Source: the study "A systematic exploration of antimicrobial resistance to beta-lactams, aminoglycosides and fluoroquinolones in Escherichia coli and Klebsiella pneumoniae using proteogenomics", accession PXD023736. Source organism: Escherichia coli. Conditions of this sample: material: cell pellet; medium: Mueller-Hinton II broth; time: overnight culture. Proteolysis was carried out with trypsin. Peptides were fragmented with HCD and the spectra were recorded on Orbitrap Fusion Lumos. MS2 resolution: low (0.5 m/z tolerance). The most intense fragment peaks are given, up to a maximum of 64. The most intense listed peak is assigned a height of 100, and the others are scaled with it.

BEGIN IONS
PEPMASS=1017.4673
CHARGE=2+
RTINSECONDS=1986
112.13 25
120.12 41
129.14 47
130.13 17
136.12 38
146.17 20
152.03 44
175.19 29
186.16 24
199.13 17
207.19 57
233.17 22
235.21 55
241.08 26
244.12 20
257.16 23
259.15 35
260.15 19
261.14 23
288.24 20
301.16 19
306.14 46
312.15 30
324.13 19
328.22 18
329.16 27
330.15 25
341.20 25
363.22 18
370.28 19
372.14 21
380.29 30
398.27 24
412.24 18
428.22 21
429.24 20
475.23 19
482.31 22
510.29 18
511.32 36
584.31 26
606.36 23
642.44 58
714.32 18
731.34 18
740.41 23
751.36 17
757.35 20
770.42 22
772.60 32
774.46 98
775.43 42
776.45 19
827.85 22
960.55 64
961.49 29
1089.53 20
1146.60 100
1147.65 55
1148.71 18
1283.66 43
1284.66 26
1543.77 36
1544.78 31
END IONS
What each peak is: y1 (175.19), y2 (288.24), y5 (606.36), y7 (774.46), y8 (960.55), y9 (1089.53), y10 (1146.60), y11 (1283.66), y11^2 (642.44), y13 (1543.77), y13^2 (772.60), b2 (235.21), b3 (306.14), b4 (363.22), b7 (751.36), y7-17 (757.35), a2 (207.19), F immonium (120.12), Y immonium (136.12), y7 iso1 (775.43), y8 iso1 (961.49), y10 iso1 (1147.65), y11 iso1 (1284.66), y13 iso1 (1544.78)
Hits:
* SFAGQPYHGEWPAGTC[Carbamidomethyl]IR	very high, 99%
Molecular formula: C91H128N26O26S
Precursor mass error: -0.7 ppm
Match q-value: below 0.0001
From protein: Molybdopterin molybdenumtransferase (moeA, P12281)
Protein positions: 80-97
Taxon: Escherichia coli
Order not fixed by the main ion series: S1-F2, P6-Y7, P12-A13, G14-C16